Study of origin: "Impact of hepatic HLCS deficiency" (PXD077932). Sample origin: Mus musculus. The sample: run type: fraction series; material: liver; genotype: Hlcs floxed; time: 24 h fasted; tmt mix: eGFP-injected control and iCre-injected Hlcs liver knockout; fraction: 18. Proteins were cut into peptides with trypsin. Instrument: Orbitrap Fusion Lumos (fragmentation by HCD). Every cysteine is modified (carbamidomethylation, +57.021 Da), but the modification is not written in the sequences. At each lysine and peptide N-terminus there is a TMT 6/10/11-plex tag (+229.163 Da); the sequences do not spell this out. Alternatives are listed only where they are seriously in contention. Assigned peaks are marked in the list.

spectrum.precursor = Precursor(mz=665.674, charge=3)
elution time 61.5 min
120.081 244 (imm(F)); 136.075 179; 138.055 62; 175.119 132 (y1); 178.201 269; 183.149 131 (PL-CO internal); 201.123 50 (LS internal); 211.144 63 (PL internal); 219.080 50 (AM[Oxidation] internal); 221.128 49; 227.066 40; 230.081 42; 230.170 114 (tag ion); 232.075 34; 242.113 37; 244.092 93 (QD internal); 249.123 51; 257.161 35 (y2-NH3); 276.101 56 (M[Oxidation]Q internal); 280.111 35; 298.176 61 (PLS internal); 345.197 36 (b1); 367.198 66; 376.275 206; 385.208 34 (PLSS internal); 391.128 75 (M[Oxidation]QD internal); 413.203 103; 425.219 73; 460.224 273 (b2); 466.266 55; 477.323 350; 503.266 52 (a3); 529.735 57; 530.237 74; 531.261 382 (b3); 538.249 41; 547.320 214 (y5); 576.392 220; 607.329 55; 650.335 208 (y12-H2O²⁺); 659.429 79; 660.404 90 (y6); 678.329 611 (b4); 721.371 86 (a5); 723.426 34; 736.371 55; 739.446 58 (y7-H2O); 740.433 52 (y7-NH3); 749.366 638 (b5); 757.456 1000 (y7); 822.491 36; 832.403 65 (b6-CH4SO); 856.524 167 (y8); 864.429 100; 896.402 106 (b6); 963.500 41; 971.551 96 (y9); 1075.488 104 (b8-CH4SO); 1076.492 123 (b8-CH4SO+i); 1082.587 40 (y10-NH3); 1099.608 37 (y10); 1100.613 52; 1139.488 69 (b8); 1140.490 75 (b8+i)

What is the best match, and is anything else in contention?
DDAFAM[Oxidation]QDVPLSSVVR, 0.99

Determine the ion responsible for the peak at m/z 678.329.
Identity of m/z 678.329: b4 - the first 4 residues (DDAF), charge 1+.